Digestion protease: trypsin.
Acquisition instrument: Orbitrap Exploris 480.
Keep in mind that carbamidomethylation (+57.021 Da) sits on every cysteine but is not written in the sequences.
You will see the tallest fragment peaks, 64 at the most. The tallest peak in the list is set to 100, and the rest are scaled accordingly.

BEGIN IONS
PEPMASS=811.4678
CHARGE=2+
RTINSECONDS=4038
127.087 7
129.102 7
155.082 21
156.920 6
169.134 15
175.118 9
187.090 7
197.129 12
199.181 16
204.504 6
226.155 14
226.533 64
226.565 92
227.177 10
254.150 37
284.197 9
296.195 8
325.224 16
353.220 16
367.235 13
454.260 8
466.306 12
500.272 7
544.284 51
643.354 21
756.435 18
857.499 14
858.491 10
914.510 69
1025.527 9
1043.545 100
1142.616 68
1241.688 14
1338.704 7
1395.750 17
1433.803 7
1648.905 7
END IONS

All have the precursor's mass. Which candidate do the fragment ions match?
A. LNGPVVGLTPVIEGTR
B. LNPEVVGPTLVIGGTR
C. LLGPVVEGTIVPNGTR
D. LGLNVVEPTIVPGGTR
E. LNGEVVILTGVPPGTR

C, which is LLGPVVEGTIVPNGTR. Matched b and y ion counts: 1 for A, 1 for B, 12 for C, 2 for D and 1 for E.

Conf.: 0.99
Annotated peaks: internal GP-CO at 127.087 | internal GP at 155.082 | internal PV-CO at 169.134 | y1+ at 175.118 | internal PV at 197.129 | a2+ at 199.181 | b2+ at 227.177 | internal GPV at 254.150 | b3+ at 284.197 | internal PVV at 296.195 | internal GPVV at 353.220 | internal LGPV at 367.235 | y5+ at 544.284 | y6+ at 643.354 | y7+ at 756.435 | y8+ at 857.499 | y9+ at 914.510 | y10-H2O+ at 1025.527 | y10+ at 1043.545 | y11+ at 1142.616 | y12+ at 1241.688 | y14+ at 1395.750